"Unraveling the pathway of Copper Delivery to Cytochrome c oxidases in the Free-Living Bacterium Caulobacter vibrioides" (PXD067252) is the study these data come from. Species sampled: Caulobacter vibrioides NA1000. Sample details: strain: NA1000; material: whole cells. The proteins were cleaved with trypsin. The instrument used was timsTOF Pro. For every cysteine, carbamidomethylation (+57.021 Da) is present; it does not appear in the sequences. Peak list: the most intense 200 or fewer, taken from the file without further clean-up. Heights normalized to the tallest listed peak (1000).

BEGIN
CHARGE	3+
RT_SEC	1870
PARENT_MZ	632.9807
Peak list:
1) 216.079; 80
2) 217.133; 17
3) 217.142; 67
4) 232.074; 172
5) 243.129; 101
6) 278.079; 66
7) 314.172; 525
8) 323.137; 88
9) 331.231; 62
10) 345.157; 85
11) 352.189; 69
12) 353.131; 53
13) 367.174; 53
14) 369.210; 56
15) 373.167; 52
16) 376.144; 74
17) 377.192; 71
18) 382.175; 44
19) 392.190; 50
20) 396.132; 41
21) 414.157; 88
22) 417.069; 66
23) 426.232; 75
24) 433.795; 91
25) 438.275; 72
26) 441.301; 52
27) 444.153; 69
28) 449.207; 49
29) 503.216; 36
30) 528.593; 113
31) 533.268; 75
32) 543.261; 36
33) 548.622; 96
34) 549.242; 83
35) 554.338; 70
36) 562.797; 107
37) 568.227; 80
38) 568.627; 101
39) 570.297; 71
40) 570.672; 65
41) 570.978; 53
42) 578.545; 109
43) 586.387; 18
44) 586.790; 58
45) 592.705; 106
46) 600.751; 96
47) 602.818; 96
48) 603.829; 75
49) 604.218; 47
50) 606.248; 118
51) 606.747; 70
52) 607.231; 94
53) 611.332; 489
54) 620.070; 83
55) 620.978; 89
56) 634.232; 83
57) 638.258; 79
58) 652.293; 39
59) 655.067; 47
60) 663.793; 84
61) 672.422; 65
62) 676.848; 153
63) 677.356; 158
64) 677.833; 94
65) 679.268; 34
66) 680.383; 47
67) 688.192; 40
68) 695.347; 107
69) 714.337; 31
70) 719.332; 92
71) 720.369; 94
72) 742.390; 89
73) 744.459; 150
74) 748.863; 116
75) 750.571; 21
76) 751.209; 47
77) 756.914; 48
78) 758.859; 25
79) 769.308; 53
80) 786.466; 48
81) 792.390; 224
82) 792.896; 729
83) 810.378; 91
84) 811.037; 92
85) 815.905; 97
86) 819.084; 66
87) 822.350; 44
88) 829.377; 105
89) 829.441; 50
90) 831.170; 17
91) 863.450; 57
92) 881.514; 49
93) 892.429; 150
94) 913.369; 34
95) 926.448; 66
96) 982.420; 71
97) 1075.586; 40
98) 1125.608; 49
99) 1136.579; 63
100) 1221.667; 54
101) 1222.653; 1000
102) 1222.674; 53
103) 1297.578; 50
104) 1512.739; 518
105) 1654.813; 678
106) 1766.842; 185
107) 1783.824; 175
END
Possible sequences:
- LEAACMPENHASAALLAK (almost certain, 99%)
Mods: only the fixed ones
Precursor error: -1.6 ppm
From protein: Ribosomal-protein-S5-alanine acetyltransferase (CCNA_03508, A0A0H3CF45)
Position in protein: 144-161
Protein's organism: Caulobacter vibrioides
Ion assignments:
ion	m/z
y3+	331.231
y6+	586.387
y8+	744.459
y9+	881.514
y11++	562.797
y12+	1221.667
y12++	611.332
y13++	676.848
y14+	1512.739
y15++	792.390
y15+++	528.593
y16+	1654.813
y17+	1783.824
y17++	892.429
b2+	243.129
b3+	314.172
y12-NH3++	602.818
y17-NH3+	1766.842
b10-H2O++	568.227
internal-HASA	367.174
internal-PENHA	549.242
y13++ isotope	677.356
y12+ isotope	1222.674